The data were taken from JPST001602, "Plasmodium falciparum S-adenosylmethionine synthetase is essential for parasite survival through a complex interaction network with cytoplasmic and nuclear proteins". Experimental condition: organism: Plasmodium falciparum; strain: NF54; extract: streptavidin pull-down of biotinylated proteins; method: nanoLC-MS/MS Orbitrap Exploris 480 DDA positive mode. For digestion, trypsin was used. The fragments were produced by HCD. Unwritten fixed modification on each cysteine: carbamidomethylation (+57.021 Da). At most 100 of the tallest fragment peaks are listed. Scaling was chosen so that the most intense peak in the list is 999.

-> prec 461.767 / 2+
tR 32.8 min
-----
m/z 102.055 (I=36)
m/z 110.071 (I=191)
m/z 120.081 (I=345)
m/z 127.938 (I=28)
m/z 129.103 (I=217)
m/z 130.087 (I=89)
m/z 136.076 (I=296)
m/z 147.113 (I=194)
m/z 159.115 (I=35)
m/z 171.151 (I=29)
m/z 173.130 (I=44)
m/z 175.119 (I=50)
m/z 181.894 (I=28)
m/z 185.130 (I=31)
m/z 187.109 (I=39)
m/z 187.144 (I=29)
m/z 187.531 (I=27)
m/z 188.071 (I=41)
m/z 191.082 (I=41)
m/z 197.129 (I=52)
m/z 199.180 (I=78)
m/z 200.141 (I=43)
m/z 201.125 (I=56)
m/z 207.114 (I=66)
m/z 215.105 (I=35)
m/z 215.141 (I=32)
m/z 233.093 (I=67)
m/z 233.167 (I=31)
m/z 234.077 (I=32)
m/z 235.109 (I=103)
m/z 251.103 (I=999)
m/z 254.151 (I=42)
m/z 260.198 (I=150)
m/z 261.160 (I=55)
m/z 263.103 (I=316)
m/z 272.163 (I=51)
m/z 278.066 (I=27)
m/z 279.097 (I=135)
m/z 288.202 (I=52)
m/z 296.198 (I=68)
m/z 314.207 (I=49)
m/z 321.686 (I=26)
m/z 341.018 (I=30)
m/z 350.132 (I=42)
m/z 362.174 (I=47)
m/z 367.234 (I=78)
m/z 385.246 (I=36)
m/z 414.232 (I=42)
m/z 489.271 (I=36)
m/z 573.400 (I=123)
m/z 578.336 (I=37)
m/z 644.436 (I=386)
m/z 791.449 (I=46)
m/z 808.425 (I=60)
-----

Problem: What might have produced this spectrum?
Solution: DYALSLLK (fairly confident, 85%)

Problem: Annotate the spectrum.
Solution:
y1-18	129.103
y1-17	130.087
Imm-Y	136.076
y1	147.113
int(LS-28)	173.130
int(AL)	185.130
int(LS)	201.125
int(YA-28)	207.114
int(YA)	235.109
a2	251.103
int(ALS-18)	254.151
y2	260.198
int(ALS)	272.163
b2	279.097
y6-17^2	314.207
b3	350.132
int(ALSL)	385.246
y5	573.400
y6	644.436

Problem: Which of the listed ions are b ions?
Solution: b2 and b3.

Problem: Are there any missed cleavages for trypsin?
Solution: The peptide contains none.

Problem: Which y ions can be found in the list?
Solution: y1, y2, y5 and y6.